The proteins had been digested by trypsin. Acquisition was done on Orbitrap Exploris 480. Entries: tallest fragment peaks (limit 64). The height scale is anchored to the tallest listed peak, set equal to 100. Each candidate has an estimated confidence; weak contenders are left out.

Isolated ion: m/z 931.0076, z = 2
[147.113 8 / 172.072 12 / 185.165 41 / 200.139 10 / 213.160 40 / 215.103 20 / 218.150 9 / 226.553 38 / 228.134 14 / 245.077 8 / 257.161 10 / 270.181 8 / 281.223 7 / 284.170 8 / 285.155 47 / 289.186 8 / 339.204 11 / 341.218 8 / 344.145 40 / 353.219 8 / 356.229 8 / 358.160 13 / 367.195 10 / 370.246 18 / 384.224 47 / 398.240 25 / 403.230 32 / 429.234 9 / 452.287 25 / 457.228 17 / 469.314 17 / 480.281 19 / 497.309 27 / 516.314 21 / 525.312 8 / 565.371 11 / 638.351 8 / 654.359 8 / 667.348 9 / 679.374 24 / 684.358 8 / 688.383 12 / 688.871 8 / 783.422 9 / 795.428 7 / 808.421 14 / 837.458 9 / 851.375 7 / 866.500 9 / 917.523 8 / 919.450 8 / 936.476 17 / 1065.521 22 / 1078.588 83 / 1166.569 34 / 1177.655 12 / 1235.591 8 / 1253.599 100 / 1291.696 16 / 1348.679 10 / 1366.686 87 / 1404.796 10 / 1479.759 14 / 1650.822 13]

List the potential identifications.
  VDEILNVPDLVEIQHK 99%

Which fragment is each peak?
147.113 [y1] | 215.103 [b2] | 284.170 [y2] | 341.218 [internal ILN] | 344.145 [b3] | 358.160 [internal DEI] | 429.234 [a4] | 457.228 [b4] | 525.312 [y4] | 654.359 [y5] | 684.358 [b6] | 783.422 [b7] | 866.500 [y7] | 1078.588 [y9] | 1177.655 [y10] | 1291.696 [y11] | 1404.796 [y12]

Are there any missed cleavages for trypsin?
None present.

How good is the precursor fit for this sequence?
m/z (calc) = 931.0069; error = +0.7 ppm.

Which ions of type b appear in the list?
b2, b3, b4, b6 and b7.